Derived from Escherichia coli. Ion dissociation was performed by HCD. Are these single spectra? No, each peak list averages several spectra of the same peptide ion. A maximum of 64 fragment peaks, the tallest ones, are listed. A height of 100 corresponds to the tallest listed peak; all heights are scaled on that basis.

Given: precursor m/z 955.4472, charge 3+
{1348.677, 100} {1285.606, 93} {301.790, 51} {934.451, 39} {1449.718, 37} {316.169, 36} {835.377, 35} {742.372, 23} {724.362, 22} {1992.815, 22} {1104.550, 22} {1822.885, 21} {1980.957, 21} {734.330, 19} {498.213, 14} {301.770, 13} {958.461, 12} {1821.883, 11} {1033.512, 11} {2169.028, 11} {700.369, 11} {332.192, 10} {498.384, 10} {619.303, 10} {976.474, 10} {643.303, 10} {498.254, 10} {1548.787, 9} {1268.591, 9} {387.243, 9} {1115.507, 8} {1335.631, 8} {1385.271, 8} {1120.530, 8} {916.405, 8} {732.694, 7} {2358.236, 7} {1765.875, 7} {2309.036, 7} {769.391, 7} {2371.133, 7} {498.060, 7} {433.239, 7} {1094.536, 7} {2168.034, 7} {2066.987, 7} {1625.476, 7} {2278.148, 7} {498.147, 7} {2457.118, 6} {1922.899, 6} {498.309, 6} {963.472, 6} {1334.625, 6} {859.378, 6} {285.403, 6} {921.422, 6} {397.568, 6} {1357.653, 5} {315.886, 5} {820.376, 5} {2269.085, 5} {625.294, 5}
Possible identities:
1. MIAVTT[Phospho]TSGTGSEVTPFAVVTDDATGQK - 25%
2. MIAVT[Phospho]TTSGTGSEVTPFAVVTDDATGQK - 20%
3. MIAVTTT[Phospho]SGTGSEVTPFAVVTDDATGQK - 15%
4. MIAVTTTS[Phospho]GTGSEVTPFAVVTDDATGQK - 10%
The doubt is over which residue is modified.
Ion assignments (top candidate): {"316.169": "b3+", "332.192": "y3+", "433.239": "y4+", "619.303": "y6+", "700.369": "b7-H3PO4+", "734.330": "y7+", "835.377": "y8+", "934.451": "y9+", "1033.512": "y10+", "1104.550": "y11+", "1348.677": "y13+", "1449.718": "y14+", "1548.787": "y15+", "1821.883": "y18+", "1822.885": "y18+ isotope", "2066.987": "y21+", "2168.034": "y22+", "2169.028": "y22+ isotope"}